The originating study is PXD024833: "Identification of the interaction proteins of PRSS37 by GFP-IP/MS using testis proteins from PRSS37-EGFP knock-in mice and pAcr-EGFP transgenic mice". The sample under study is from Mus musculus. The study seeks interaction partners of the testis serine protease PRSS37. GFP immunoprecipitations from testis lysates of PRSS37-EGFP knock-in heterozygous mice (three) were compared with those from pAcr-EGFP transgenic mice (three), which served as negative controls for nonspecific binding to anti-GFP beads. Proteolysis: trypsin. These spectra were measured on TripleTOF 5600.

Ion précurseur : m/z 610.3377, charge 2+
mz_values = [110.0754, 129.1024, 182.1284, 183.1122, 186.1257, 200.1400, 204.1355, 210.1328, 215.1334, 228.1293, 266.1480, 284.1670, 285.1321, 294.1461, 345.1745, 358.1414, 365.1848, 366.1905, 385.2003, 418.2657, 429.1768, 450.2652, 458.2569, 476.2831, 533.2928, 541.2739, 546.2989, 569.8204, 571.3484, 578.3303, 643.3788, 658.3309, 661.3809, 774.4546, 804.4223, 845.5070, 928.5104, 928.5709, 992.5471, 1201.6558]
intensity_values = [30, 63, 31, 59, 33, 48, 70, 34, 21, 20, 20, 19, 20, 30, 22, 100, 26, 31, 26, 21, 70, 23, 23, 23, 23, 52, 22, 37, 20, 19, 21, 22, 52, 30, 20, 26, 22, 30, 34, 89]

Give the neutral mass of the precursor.
1218.661 Da, found by subtracting 1.00728 from the m/z and multiplying the difference by 2.

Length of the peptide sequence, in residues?
A total of 11 residues.

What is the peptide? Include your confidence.
QVM(+15.99)ALKDTIGK [99%]

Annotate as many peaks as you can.
129.1024: y1-H2O, 186.1257: y2-H2O, 200.1400: a2, 204.1355: y2, 345.1745: int(KDT), 358.1414: b3-NH3, 418.2657: y4, 429.1768: b4-NH3, 533.2928: y5, 541.2739: b5-H2O, 643.3788: y6-H2O, 661.3809: y6, 845.5070: y8, 992.5471: y9

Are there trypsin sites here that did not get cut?
The number of missed sites is 1: after K6.

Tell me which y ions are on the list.
y2, y4, y5, y6, y8 and y9.

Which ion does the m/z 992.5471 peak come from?
m/z 992.5471 is assigned as y9, that is, the last 9 residues (MALKDTIGK), charge 1+.

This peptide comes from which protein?
Outer dense fiber protein 2 (Odf2, A3KGV1), residues 224 to 234 (other genes whose proteins hold it: 2).